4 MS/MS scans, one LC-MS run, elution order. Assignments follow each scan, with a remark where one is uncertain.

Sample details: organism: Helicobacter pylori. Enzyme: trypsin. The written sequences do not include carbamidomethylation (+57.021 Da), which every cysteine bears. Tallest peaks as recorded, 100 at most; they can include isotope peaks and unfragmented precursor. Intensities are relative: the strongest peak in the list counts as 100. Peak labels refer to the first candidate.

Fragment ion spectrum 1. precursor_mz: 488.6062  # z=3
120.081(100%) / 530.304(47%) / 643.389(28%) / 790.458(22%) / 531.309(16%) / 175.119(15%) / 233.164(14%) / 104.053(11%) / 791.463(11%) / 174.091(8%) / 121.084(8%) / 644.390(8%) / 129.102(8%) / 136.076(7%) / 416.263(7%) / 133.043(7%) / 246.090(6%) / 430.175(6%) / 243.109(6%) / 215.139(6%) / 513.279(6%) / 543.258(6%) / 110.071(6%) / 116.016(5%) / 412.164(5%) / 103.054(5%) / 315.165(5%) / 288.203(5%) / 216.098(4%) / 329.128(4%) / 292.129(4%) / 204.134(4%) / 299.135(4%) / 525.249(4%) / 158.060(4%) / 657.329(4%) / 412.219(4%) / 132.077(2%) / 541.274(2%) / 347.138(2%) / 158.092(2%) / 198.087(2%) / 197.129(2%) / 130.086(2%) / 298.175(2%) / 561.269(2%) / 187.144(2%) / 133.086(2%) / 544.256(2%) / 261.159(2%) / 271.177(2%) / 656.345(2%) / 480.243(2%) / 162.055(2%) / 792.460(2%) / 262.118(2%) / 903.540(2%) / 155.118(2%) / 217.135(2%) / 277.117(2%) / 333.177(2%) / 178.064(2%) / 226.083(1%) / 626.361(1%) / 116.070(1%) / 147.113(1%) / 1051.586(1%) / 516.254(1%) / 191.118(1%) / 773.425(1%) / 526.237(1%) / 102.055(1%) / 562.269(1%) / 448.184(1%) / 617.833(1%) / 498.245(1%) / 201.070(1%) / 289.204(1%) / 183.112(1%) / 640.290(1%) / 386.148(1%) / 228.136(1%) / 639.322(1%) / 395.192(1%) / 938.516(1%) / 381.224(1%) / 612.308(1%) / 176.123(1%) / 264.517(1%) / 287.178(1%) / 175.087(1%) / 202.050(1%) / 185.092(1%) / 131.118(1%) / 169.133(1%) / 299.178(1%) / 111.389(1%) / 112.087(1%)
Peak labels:
- 175.119: y1 +R
- 288.203: y2 +I
- 416.263: y3 +Q
- 530.304: y4 +N
- 643.389: y5 +I
- 790.458: y6 +F
- 903.540: y7 +I
- 246.090: b2 +MN
- 347.138: b3 +T
- 448.184: b4 +T
- 561.269: b5 +L
- 158.092: y1-NH3
- 271.177: y2-NH3
- 513.279: y4-NH3
- 626.361: y5-NH3
- 773.425: y6-NH3
- 329.128: b3-H2O
- 430.175: b4-H2O
- 543.258: b5-H2O
- 656.345: b6-H2O
- 657.329: b6-NH3
- 187.144: int. TL-CO
- 197.129: int. TL-H2O
- 198.087: int. NT-H2O
- 215.139: int. TL
- 216.098: int. NT
- 228.136: int. IN
- 233.164: int. IF-CO
- 243.109: int. NQ
- 261.159: int. IF
- 104.053: Imm-M
- 112.087: Imm-R-NH3
- 120.081: Imm-F
- 121.084: Imm-F 13C
- 176.123: y1 13C
- 289.204: y2 13C
- 531.309: y4 13C
- 544.256: b5-H2O 13C
- 562.269: b5 13C
- 644.390: y5 13C
- 791.463: y6 13C
- 792.460: y6 13C2
Leading candidate: MNTTLIFINQIR - 99%
Error: +0.1 ppm

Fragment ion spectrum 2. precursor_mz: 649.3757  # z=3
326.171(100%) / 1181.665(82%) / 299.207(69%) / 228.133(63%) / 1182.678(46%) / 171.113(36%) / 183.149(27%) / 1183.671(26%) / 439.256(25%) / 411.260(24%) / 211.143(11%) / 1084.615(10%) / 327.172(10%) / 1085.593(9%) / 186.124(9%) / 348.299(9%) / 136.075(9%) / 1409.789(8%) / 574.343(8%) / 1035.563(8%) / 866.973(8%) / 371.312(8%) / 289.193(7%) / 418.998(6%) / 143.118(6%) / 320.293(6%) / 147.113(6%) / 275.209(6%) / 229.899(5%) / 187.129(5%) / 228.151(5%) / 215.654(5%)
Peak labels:
- 147.113: y1 +K
- 275.209: y2 +K
- 1084.615: y9
- 1181.665: y10 +P
- 1409.789: y12 +DL
- 171.113: b2 +IG
- 228.133: b3 +G
- 143.118: a2
- 299.207: int. GLK
- 326.171: int. PLD
- 439.256: int. PLDL
- 327.172: int. PLD 13C
- 1182.678: y10 13C
- 1183.671: y10 13C2
Leading candidate: IGGVPLDLPPNWLEGLKK - 90%
Error: +0.8 ppm

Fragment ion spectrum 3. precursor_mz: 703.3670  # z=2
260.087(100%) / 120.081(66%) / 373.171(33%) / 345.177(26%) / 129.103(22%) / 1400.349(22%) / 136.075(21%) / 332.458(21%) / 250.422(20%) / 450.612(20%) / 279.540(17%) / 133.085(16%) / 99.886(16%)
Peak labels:
- 260.087: b3 +SGD
- 373.171: b4 +L
- 129.103: y1-H2O
- 345.177: y6-NH3 2+
Leading candidate: SGDLIDVVLEM[Oxidation]AK - 60%

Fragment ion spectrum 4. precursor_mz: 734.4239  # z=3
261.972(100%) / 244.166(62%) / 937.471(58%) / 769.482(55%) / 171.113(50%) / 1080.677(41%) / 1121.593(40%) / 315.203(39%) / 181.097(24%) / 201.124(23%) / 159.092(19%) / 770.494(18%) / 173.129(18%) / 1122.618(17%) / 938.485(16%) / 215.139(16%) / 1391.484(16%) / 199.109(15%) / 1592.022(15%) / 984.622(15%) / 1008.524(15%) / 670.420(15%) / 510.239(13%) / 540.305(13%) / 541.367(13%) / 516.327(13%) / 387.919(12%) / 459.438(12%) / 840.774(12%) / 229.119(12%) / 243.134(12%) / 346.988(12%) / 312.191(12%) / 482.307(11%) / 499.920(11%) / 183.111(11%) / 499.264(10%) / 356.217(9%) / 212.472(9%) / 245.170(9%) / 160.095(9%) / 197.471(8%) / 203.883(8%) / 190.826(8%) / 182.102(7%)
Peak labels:
- 244.166: y2 +PK
- 315.203: y3 +A
- 541.367: y5 +LI
- 670.420: y6 +E
- 769.482: y7 +V
- 1080.677: y10 +PTI
- 201.124: b2 +IS
- 937.471: b9
- 1121.593: b11 +IA
- 183.111: b2-H2O
- 173.129: a2
- 171.113: int. PT-CO
- 181.097: int. PT-H2O
- 199.109: int. PT
- 215.139: int. TI
- 229.119: int. LD
- 243.134: int. EL
- 312.191: int. PTI
- 356.217: int. ELI
- 540.305: int. PTIVE
- 182.102: int. PT-H2O 13C
- 245.170: y2 13C
- 770.494: y7 13C
- 938.485: b9 13C
Leading candidate: ISQVGSHLDIAPTIVELIAPK - 90%
Error: +1.4 ppm